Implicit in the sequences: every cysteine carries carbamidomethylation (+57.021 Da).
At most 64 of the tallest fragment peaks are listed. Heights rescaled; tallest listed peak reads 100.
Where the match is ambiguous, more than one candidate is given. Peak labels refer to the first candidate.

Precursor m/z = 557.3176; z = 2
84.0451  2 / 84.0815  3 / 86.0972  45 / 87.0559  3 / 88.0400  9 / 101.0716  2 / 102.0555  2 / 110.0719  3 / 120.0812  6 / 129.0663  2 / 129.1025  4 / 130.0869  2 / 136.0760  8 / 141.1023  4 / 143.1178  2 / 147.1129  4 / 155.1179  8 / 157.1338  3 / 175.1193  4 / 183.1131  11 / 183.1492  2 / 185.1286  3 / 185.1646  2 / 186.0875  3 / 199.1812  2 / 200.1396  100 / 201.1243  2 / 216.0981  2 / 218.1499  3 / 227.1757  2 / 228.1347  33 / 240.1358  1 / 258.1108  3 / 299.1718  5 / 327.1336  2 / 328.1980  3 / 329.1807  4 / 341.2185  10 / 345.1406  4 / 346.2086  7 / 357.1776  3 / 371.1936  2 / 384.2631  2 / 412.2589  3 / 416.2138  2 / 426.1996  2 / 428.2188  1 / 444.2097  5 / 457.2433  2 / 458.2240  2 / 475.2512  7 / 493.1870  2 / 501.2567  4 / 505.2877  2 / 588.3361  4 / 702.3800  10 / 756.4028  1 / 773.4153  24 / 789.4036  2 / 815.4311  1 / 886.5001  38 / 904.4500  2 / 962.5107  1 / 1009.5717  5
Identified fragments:
| m/z | ion |
|---|---|
| 147.1129 | y1 +K |
| 218.1499 | y2 +A |
| 346.2086 | y3 +Q |
| 475.2512 | y4 +E |
| 588.3361 | y5 +L |
| 702.3800 | y6 +N |
| 773.4153 | y7 +A |
| 886.5001 | y8 +L |
| 228.1347 | b2 +NI |
| 341.2185 | b3 +L |
| 412.2589 | b4 +A |
| 129.1025 | y1-H2O |
| 130.0869 | y1-NH3 |
| 201.1243 | y2-NH3 |
| 328.1980 | y3-H2O |
| 329.1807 | y3-NH3 |
| 457.2433 | y4-H2O |
| 458.2240 | y4-NH3 |
| 87.0559 | a1 |
| 200.1396 | a2 |
| 384.2631 | a4 |
| 157.1338 | int(LA-CO) |
| 185.1286 | int(LA) |
| 186.0875 | int(AN) |
| 199.1812 | int(IL-CO) |
| 227.1757 | int(IL) |
| 258.1108 | int(EQ) |
| 299.1718 | int(LAN) |
| 357.1776 | int(NLE) |
| 371.1936 | int(LEQ) |
| 428.2188 | int(ANLE) |
| 84.0451 | imm E-H2O |
| 84.0815 | imm K-NH3 |
| 86.0972 | imm L/I |
| 101.0716 | imm Q |
| 102.0555 | imm E |
Leading candidate: NILANLEQAK
Reliability: 99%
Mods: none
Share of listed intensity explained: 78%
Backbone bonds with an ion: 8 of 9
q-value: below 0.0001
Protein match: Long-chain-fatty-acid--CoA ligase (fadD, A0A6L9JQ03)
Species: Photorhabdus laumondii
Observed mass: 1112.621 Da

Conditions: Source species: Photorhabdus laumondii. The protein sample was treated with trypsin for digestion. Mass spectrometer: Q Exactive.